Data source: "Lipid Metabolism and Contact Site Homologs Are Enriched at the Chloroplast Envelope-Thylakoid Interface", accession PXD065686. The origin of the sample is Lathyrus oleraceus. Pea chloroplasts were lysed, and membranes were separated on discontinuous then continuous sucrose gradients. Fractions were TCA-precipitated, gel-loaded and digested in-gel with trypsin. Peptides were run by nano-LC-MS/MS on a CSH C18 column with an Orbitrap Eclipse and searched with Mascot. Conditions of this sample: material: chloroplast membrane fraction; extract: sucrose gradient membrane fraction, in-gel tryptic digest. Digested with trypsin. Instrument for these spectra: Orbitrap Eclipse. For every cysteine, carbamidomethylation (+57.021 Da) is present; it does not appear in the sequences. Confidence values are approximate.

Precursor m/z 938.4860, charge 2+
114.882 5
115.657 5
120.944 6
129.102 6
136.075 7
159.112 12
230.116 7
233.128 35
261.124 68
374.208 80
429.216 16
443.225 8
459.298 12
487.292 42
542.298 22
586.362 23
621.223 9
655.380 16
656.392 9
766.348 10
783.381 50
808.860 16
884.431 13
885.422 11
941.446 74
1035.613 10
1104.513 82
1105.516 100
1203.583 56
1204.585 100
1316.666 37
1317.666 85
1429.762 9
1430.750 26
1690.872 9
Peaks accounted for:
ion	m/z
y9+i	1105.516
y9	1104.513
int(PYL)	374.208
y8	941.446
y10	1203.583
y6	783.381
int(PYLI)	487.292
y11	1316.666
int(PYLIV)	586.362
b5-H2O	542.298
b4-H2O	429.216
b6-H2O	655.380
y7	884.431
a2	159.112
y6-NH3	766.348
y12	1429.762
imm(Y)	136.075
Peptide call: SVPYLIVYGTPYSNRF (prob. 0.90)
Modifications: none | Elemental formula: C90H130N20O24 | Monoisotopic mass: 1874.9567 Da | Mass error: +0.4 ppm | Bonds covered: 7 of 15 | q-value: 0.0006 | Organism: Pisum sativum | Precursor neutral mass: 1874.957 Da